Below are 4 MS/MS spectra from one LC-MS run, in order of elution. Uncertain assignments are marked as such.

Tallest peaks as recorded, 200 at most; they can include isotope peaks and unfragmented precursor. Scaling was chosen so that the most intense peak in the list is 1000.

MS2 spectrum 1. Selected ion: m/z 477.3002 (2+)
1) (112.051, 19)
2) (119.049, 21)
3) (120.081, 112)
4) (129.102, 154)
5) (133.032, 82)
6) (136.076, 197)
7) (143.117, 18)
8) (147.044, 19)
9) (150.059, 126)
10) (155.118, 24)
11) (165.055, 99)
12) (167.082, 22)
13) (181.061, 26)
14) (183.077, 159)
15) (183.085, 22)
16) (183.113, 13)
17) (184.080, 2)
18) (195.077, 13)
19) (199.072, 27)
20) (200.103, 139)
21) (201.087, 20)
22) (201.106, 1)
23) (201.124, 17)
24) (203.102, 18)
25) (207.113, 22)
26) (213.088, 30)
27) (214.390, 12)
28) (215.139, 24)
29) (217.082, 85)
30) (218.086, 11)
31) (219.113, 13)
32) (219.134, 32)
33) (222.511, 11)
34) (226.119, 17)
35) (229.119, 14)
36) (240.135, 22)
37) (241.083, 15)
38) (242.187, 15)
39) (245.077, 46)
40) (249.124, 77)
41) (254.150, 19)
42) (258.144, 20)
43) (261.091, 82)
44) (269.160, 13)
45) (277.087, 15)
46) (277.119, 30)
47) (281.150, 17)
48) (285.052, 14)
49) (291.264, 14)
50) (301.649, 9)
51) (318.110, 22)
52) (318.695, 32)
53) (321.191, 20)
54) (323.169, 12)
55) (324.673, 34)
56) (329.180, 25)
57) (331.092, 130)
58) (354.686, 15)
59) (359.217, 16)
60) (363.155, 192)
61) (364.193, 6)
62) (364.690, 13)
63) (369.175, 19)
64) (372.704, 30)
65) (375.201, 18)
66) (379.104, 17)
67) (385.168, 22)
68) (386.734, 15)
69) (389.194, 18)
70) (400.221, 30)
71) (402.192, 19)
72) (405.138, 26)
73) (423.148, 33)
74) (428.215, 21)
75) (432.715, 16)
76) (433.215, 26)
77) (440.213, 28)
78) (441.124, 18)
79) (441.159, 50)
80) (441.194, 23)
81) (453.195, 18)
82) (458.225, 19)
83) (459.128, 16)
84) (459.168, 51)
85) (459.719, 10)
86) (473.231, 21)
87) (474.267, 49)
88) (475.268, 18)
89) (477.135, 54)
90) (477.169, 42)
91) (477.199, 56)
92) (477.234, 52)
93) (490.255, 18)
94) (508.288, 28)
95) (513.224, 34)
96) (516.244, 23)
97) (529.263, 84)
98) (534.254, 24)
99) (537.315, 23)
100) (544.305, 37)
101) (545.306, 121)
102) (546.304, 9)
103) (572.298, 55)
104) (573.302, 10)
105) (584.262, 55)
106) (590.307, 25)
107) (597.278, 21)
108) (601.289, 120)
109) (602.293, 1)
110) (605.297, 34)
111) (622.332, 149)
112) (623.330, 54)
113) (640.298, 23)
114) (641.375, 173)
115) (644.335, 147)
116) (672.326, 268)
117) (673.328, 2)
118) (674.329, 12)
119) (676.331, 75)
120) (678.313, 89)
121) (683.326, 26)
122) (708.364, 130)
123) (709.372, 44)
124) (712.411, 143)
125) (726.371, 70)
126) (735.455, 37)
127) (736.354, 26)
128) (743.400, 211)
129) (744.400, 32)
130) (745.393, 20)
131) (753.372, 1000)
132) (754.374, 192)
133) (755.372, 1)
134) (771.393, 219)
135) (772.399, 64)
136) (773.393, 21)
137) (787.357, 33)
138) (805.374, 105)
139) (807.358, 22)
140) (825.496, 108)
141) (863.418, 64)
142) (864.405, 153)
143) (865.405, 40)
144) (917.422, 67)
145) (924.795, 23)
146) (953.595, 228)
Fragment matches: nothing assigned
Shortlist: none found
A peptide near this m/z would explain some peaks: AQMNRAVY, charge 2, m/z 476.74; its peaks: 200.103 [b2+], 281.150 [y2+], 508.288 [y4+], 601.289 [b5+], 622.332 [y5+], 672.326 [b6+], 753.372 [y6+], 771.393 [b7+]

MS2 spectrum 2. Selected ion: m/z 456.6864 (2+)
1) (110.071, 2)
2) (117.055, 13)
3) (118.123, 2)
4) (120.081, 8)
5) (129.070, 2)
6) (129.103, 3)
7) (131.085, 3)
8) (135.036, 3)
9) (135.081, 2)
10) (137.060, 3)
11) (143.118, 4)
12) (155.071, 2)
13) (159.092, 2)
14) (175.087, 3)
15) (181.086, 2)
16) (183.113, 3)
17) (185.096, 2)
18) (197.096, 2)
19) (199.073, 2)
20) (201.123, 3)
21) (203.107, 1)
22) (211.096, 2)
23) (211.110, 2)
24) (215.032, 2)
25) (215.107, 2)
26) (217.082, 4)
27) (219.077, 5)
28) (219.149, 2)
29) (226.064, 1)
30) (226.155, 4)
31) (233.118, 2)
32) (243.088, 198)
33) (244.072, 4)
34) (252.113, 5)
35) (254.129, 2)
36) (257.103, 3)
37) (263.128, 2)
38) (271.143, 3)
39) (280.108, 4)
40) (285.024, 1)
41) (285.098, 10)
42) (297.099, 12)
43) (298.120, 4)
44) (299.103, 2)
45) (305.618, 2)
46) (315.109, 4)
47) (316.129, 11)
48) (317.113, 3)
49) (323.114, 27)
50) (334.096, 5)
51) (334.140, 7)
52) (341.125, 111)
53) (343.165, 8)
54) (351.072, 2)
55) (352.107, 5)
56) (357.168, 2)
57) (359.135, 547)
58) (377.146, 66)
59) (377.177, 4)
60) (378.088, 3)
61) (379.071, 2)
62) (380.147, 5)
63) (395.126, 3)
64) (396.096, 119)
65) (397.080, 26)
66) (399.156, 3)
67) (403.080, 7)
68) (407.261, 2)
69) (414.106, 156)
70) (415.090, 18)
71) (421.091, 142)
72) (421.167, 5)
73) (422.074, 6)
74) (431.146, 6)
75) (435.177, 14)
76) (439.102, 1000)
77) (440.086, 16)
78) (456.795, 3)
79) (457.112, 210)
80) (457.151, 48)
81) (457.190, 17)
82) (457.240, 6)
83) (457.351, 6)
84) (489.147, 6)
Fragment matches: nothing assigned
Shortlist: unidentified

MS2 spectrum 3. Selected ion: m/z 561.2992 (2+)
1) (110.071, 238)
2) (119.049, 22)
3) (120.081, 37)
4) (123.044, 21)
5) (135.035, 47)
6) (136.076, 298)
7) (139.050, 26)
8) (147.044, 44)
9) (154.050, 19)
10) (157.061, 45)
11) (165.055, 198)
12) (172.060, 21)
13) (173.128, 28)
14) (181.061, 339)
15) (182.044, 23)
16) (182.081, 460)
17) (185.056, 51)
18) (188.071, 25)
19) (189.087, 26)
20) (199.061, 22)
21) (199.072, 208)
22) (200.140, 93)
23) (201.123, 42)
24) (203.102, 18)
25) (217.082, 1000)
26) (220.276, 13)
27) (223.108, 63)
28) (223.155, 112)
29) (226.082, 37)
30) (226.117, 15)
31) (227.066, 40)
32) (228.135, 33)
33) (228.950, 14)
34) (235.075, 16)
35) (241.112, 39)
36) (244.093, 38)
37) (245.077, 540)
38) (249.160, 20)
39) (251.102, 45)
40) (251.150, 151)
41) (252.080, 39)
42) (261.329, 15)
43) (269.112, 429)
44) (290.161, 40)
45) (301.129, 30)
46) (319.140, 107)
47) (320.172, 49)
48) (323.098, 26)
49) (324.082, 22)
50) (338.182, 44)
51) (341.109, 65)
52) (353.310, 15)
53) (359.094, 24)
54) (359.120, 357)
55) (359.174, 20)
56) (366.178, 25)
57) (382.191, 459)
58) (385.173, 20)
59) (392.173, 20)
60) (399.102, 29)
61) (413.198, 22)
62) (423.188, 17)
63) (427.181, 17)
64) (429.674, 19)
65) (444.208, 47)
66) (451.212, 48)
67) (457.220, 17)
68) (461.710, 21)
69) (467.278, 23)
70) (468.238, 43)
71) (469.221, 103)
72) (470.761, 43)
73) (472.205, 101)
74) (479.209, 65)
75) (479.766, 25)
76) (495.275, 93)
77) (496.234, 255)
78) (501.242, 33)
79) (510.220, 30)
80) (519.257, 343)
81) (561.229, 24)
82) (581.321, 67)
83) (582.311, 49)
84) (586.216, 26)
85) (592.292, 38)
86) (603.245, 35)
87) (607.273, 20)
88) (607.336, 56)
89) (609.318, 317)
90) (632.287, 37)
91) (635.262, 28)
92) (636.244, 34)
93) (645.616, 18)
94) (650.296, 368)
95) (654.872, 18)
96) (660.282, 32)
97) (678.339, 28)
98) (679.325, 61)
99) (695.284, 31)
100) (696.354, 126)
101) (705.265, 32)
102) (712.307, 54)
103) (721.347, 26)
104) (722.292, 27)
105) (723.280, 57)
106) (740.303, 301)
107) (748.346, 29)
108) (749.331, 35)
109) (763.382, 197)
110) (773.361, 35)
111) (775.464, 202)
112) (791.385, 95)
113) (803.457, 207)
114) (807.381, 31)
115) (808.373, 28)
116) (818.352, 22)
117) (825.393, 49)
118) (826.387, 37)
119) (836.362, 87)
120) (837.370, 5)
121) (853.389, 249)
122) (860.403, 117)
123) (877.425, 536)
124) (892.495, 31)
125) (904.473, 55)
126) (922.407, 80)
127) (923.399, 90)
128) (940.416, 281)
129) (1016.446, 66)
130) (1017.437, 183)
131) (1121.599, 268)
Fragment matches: nothing assigned
Shortlist: no confident match
A peptide near this m/z would explain some peaks: DENLMHISY, charge 2, m/z 561.25; its peaks: 182.081 [y1+], 245.077 [b2+], 269.112 [y2+], 359.120 [b3+], 472.205 [b4+], 519.257 [y4+], 603.245 [b5+], 650.296 [y5+], 740.303 [b6+], 763.382 [y6+], 853.389 [b7+], 877.425 [y7+], 940.416 [b8+]

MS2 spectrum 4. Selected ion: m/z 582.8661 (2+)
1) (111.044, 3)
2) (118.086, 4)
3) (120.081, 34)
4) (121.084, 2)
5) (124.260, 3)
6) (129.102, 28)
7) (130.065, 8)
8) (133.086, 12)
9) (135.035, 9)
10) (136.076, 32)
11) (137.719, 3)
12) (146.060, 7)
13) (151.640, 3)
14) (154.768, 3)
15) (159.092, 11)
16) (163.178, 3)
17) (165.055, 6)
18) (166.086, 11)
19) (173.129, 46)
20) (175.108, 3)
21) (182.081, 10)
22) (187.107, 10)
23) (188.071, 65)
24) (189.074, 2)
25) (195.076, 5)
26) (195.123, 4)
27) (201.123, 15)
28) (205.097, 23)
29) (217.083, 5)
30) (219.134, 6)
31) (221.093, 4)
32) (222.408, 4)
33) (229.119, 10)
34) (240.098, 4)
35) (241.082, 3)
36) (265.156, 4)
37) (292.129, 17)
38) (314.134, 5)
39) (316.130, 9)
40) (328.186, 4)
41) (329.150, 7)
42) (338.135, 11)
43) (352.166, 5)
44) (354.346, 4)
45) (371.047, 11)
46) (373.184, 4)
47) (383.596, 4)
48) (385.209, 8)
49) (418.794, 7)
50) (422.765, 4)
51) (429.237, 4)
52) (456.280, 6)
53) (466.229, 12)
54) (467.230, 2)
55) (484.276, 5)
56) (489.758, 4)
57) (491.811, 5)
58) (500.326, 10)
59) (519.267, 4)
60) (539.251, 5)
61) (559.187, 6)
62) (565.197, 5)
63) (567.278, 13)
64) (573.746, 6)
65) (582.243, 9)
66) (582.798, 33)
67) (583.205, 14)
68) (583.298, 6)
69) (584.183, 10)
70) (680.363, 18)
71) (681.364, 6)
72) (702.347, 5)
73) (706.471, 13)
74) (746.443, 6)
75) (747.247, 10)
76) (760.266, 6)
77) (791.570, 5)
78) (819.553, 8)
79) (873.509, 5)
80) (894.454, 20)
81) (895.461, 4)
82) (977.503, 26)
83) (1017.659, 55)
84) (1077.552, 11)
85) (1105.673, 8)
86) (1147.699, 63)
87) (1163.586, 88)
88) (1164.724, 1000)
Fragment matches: nothing assigned
Shortlist: unknown

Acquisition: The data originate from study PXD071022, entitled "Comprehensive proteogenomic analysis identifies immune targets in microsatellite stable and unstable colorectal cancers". The biological material was derived from Homo sapiens. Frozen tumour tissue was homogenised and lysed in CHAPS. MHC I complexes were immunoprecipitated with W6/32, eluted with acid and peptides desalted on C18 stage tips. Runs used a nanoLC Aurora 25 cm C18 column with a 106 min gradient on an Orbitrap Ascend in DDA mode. The sample: material: primary tumor tissue (large intestine); clinical group: colorectal adenocarcinoma; extract: HLA class I peptides (W6/32 immunoprecipitation). Keep in mind that nobody digested this sample with a protease before measuring it. Acquired on Orbitrap Ascend.